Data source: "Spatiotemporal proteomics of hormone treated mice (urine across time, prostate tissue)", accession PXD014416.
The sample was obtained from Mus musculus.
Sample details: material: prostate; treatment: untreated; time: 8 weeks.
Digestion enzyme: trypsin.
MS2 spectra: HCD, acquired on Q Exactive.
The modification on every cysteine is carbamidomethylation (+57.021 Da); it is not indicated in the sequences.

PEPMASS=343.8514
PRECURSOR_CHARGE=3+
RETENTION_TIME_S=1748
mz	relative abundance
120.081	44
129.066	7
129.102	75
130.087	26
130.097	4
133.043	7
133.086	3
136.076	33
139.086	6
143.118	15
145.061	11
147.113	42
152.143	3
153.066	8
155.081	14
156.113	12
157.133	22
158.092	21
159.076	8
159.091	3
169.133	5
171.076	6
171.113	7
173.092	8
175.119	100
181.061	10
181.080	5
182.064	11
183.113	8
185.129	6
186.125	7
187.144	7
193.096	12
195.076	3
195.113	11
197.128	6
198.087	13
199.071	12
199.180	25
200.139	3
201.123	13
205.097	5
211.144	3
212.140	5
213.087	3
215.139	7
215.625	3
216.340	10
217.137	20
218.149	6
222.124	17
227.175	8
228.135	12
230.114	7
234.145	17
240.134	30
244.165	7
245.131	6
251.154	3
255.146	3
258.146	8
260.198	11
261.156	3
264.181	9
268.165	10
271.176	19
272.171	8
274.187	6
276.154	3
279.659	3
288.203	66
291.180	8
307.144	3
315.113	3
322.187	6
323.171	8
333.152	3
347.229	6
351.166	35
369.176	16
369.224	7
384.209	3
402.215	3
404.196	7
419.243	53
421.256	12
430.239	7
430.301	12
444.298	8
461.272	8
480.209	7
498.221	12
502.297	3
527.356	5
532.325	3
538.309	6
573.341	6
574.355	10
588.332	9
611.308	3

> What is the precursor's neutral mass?
By the relation M = (m/z − 1.00728) × 3, M is 1028.532 Da.

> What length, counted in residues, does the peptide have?
A total of 9 residues.

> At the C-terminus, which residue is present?
Residue: arginine (R).

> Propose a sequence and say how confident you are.
GLPDDIPFR, 98%

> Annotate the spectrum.
175.12: y1; 322.19: y2; 419.24: y3; 532.33: y4; 171.11: b2; 268.17: b3; 498.22: b5; 611.31: b6; 158.09: y1-NH3; 402.22: y3-NH3; 480.21: b5-H2O; 143.12: a2; 120.08: imm F

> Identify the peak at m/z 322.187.
Peak m/z 322.187 -> y2: the last 2 residues (FR), charge 1+.

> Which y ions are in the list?
y1, y2, y3 and y4.

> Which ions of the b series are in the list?
b2, b3, b5 and b6.